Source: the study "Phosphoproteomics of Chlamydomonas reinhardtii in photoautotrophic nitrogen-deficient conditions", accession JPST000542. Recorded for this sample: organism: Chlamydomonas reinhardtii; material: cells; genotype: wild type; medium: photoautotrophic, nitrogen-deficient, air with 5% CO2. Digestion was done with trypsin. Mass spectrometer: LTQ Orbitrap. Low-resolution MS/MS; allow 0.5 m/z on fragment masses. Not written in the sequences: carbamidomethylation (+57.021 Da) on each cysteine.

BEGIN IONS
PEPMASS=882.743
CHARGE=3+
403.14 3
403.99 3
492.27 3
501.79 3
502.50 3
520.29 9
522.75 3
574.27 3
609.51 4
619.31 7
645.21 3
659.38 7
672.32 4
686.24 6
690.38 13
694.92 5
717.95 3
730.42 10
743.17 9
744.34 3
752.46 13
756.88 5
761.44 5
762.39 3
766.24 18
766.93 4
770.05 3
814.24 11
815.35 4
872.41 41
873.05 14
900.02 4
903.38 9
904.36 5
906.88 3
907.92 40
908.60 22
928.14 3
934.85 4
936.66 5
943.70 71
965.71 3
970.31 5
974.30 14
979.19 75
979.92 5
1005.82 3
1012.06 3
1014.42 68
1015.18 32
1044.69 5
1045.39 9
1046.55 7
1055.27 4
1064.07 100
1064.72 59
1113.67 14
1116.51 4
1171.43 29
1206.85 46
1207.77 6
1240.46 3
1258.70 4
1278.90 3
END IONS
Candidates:
1. SFADVVAAAAAAAAAATGDRTSNS(ph)GAGSK (less likely)
2. SFADVVAAAAAAAAAATGDRTSNSGAGS(ph)K (less likely)
3. SFADVVAAAAAAAAAATGDRTS(ph)NSGAGSK (less likely)
4. SFADVVAAAAAAAAAATGDRT(ph)SNSGAGSK (less likely)
Measured neutral mass: 2645.207 Da
Fragment matches, taking the likeliest candidate:
y_24++	1064.07
y_22++	979.19
y_21++	943.70
y_23++	1014.42
y_27++ or b_27++	1206.85
y_19++	872.41
y_20++	907.92
y_26++	1171.43
y_16++	766.24
b_22++ or b_11	974.30
y_25++	1113.67
y_17-H3PO4++	752.46
b_7	690.38
b_9-H2O	814.24
y_15++	730.42
b_8-H2O or y_25+++	743.17
b_10	903.38
b_12	1045.39
b_5	520.29
b_6	619.31
b_12 13C	1046.55
b_8	761.44
b_10 13C	904.36
y_14++	694.92
b_13	1116.51
b_15	1258.70
b_9-H2O 13C	815.35
b_7-H2O	672.32
b_4-H2O	403.14
b_8 13C	762.39